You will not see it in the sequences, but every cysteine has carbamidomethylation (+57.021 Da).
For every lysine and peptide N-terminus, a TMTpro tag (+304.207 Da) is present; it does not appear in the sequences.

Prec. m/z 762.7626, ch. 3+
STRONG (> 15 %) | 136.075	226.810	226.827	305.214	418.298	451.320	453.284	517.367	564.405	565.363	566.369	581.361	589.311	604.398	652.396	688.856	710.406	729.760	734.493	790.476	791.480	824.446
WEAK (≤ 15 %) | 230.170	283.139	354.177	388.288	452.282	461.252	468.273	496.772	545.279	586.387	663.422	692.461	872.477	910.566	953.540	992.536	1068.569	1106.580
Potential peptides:
#1 YLENPANAQAFAQLK | near certain
Modified residues: only the fixed ones
Molecular formula: C92[13C]14H166N22[15N]4O29
Calculated monoisotopic mass: 2285.2665 Da
Share of listed intensity explained: 39%
Bond coverage: 10 of 14
Residues whose order the peaks leave open: P5-A6, A8-A10, F11-A12
Peak labels: 824.446 (b4+) | 451.320 (y1+) | 564.405 (y2+) | 136.075 (Imm-Y) | 710.406 (b3+) | 305.214 (tag ion) | 581.361 (b2+) | 910.566 (y5+) | 692.461 (y3+) | 283.139 (internal NPA) | 992.536 (b6+) | 1106.580 (b7+) | 354.177 (internal PANA) | 468.273 (b1+)
Likely interfering peptide: LVSWYDNETGYSNK/3 at m/z 762.06, with 517.367 (b2+) | 565.363 (y2+) | 604.398 (b3+) | 652.396 (y3+) | 790.476 (b4+) | 872.477 (y5+) | 953.540 (b5+) | 1068.569 (b6+)

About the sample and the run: The proteins underwent trypsin digestion. MS/MS acquired on Orbitrap Fusion Lumos.